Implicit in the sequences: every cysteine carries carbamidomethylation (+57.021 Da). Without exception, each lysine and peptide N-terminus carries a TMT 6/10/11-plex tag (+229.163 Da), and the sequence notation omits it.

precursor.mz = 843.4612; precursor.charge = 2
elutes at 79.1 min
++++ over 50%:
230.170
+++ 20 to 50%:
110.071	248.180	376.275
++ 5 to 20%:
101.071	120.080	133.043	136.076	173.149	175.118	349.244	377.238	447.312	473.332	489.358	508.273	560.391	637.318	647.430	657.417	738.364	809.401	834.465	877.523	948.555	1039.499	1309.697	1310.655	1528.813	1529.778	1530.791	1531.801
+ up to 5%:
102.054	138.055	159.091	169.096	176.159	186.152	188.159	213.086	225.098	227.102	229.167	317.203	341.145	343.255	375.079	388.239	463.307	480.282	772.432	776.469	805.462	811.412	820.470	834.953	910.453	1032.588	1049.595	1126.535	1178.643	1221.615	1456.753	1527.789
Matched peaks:
| m/z | ion |
|---|---|
| 376.28 | y1 |
| 447.31 | y2 |
| 560.39 | y3 |
| 647.43 | y4 |
| 776.47 | y5 |
| 877.52 | y6 |
| 948.56 | y7 |
| 1049.60 | y8 |
| 1178.64 | y9 |
| 1309.70 | y10 |
| 377.24 | b1 |
| 508.27 | b2 |
| 637.32 | b3 |
| 738.36 | b4 |
| 809.40 | b5 |
| 910.45 | b6 |
| 1039.50 | b7 |
| 1126.54 | b8 |
| 1310.66 | b10 |
| 1032.59 | y8-NH3 |
| 1221.62 | b9-H2O |
| 349.24 | a1 |
| 480.28 | a2 |
| 834.47 | precursor-H2O^2+ |
| 834.95 | precursor-NH3^2+ |
| 102.05 | E immonium |
| 120.08 | F immonium |
| 230.17 | tag ion |
Candidate: FMETATESLAK - confident
Modified residues: only the fixed ones
Formula: C69[13C]8H126N14[15N]2O23S
Calculated mass: 1684.9112 Da
Explained intensity: 58%
Cleavages seen: 10 of 10
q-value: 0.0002
Protein: Fetuin-B (FETUB, Q58D62)
Location: 168-178
Taxon: Bos taurus

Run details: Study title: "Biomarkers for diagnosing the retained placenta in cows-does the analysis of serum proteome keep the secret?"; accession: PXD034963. Sample source (organism): Bos taurus. Proteins were digested with trypsin. Note that the instrument was Q Exactive.